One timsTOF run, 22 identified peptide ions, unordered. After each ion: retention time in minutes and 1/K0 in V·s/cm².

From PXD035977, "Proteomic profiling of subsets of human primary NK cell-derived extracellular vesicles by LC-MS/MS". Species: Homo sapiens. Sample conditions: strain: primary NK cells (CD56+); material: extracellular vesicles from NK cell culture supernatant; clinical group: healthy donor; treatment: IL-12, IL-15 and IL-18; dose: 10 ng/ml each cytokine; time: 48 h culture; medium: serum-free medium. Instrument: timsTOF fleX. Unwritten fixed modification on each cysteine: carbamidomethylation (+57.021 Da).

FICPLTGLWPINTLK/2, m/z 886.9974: 56.0 min, 1/K0 1.149
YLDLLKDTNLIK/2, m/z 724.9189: 36.4 min, 1/K0 1.065
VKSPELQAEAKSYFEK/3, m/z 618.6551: 16.4 min, 1/K0 0.919
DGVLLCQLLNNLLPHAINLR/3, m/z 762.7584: 63.1 min, 1/K0 0.986
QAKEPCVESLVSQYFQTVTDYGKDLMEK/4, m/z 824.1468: 57.2 min, 1/K0 1.052
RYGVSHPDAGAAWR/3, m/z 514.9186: 11.0 min, 1/K0 0.864
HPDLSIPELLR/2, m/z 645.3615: 33.1 min, 1/K0 0.986
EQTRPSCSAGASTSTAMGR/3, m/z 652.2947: 8.6 min, 1/K0 0.953
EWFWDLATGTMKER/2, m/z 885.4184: 43.0 min, 1/K0 1.120
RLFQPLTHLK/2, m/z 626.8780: 15.8 min, 1/K0 0.984
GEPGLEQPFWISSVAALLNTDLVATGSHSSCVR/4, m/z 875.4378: 61.1 min, 1/K0 1.113
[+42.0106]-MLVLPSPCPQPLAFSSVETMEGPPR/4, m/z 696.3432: 51.6 min, 1/K0 0.925
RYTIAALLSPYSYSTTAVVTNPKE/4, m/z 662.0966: 41.7 min, 1/K0 0.994
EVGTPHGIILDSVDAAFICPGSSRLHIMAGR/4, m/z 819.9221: 41.4 min, 1/K0 1.043
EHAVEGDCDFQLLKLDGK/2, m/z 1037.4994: 26.8 min, 1/K0 1.260
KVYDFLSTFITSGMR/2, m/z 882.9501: 48.1 min, 1/K0 1.123
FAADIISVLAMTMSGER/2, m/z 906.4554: 60.9 min, 1/K0 1.214
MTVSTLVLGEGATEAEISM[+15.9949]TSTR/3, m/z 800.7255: 38.4 min, 1/K0 1.050
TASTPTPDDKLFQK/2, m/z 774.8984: 16.5 min, 1/K0 1.036
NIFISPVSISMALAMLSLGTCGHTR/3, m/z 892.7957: 63.1 min, 1/K0 1.159
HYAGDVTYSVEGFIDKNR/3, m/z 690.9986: 27.4 min, 1/K0 1.007
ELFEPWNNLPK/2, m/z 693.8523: 39.4 min, 1/K0 0.995